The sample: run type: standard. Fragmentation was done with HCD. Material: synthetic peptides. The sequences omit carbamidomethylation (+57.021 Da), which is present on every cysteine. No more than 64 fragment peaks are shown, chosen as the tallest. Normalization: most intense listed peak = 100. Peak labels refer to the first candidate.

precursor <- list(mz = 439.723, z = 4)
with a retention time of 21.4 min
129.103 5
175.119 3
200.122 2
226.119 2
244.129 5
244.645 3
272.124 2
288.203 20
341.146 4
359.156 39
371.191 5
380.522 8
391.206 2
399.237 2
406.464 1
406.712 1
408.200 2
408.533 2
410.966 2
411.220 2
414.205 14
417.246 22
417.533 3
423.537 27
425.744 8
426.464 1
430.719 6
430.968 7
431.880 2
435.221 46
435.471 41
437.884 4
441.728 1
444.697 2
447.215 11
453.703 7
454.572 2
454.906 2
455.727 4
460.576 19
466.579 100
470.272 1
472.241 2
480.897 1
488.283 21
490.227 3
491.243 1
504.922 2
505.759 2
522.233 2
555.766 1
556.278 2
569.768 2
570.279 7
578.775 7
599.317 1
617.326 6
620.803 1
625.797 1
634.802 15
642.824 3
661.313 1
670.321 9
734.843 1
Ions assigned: {"175.12": "y1", "200.12": "y3-H2O++", "226.12": "b2-H2O", "244.13": "b2", "244.65": "y4++", "288.20": "y2", "341.15": "b3-H2O", "359.16": "b3", "380.52": "b9+++", "399.24": "y3-H2O", "410.97": "y13++++", "411.22": "y13++++ M+1", "417.25": "y3", "423.54": "b10+++", "425.74": "b7++", "435.22": "parent-H2O++++", "435.47": "parent-NH3++++", "444.70": "y7-H2O++", "447.22": "b11+++", "453.70": "y7++", "466.58": "y11+++", "470.27": "y4-H2O", "472.24": "b4", "488.28": "y4", "490.23": "b12+++", "504.92": "y12+++", "505.76": "b8++", "522.23": "y8++", "569.77": "y9-H2O++", "570.28": "b9++", "578.78": "y9++", "599.32": "y5-H2O", "617.33": "y5", "625.80": "b10-H2O++", "634.80": "b10++", "642.82": "y10++", "661.31": "b11-H2O++", "670.32": "b11++", "734.84": "b12++"}
Best candidate: DKDLKLHCEEAELR, probability 99%
PTMs: only the fixed ones; Formula: C73H122N22O26S; Matched intensity: 83%; Backbone bonds with an ion: 13 of 13; Precursor neutral mass: 1754.863 Da